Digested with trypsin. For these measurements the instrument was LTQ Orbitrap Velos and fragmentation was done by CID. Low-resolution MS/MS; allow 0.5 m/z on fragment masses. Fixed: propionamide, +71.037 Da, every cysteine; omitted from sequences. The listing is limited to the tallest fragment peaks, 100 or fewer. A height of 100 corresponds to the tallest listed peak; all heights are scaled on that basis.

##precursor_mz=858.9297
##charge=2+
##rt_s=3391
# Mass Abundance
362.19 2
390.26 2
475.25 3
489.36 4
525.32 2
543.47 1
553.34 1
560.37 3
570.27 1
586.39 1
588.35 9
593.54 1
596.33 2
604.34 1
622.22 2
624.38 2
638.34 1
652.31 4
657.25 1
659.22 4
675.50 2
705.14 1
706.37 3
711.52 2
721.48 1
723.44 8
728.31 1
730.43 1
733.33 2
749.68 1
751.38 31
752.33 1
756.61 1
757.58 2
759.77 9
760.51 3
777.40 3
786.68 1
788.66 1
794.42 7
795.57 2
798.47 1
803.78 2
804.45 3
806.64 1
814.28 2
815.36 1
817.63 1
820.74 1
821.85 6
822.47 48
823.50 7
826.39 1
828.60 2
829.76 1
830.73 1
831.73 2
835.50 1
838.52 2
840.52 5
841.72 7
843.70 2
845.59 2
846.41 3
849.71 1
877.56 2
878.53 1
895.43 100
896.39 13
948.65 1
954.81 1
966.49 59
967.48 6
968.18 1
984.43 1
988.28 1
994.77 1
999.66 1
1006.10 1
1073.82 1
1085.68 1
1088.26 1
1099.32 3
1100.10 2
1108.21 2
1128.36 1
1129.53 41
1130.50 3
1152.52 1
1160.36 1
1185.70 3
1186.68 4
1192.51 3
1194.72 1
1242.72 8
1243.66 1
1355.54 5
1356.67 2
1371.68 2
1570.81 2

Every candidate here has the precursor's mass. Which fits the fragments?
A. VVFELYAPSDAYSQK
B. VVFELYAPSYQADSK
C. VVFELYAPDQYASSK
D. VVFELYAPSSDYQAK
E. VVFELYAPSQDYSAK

VVFELYAPSDAYSQK (A). Matched b and y ion counts: 20 for A, 15 for B, 13 for C, 16 for D and 15 for E.

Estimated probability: 99%
Identified fragments: 525.32 is y4; 596.33 is y5; 895.43 is y8; 966.49 is y9; 1129.53 is y10; 1242.72 is y11; 1371.68 is y12; 759.77 is y13++; 475.25 is b4; 588.35 is b5; 751.38 is b6; 822.47 is b7; 1192.51 is b11; 1355.54 is b12; 1570.81 is b14; 877.56 is y8-H2O; 804.45 is b7-H2O; 560.37 is a5; 723.44 is a6; 794.42 is a7; 752.33 is b6 iso1; 823.50 is b7 iso1; 878.53 is y8-H2O iso1; 896.39 is y8 iso1; 967.48 is y9 iso1; 1130.50 is y10 iso1; 1243.66 is y11 iso1; 1356.67 is b12 iso1